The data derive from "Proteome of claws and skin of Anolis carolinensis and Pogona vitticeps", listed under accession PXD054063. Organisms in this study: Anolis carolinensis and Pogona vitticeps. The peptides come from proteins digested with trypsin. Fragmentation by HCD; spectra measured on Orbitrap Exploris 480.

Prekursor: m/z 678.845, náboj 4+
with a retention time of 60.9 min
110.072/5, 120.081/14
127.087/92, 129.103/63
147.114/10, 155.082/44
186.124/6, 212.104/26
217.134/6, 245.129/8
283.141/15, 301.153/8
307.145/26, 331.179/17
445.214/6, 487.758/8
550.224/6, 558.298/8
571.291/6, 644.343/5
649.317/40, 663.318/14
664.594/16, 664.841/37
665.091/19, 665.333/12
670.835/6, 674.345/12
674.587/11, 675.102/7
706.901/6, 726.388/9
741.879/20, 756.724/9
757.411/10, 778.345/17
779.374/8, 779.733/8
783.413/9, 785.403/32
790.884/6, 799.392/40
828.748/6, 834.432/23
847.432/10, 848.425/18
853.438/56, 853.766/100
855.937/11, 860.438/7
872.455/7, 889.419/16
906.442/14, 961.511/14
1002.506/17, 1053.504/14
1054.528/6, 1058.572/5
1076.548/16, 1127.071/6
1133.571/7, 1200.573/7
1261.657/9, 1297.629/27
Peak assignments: y1 +K = 147.114 | y2 +C(cam) = 307.145 | y5 +INE = 663.318 | y6 +D = 778.345 | y7 +K = 906.442 | y8 +F = 1053.504 | y9 +F = 1200.573 | y10 +P = 1297.629 | y10++ = 649.317 | y12++ +GK = 741.879 | y13++ +N(deam) = 799.392 | y14++ +I = 855.937 | y20+++ = 785.403 | y21+++ +F = 834.432 | y22+++ +G = 853.438 | y23++++ +P = 664.594 | b2 +GP = 155.082 | b3 +G = 212.104 | b9 = 889.419 | b9++ = 445.214 | b10 +I = 1002.506 | b11++ +I = 558.298 | y1-H2O = 129.103 | y13-NH3++ = 790.884 | a2 = 127.087 | precursor-H2O++++ = 674.345 | precursor-NH3++++ = 674.587 | internal GK = 186.124 | internal PF-CO = 217.134 | internal PF = 245.129 | internal N(deam)GK = 301.153 | immonium F = 120.081 | y23++++ isotope = 664.841 | y23++++ 2nd isotope = 665.091 | y22+++ isotope = 853.766
Match: GPGFSTRGEIIN(deam)GKPFFKDINEC(cam)K - confident, 99%
Modified residues: deamidation on N12 and carbamidomethylation on C23
Calculated mass: 2711.3377 Da
Matched intensity: 77%
Protein's organism: Pogona vitticeps
Neutral mass: 2711.351 Da
Order not shown by the fragments: S5-E9, G13-K14, I20-E22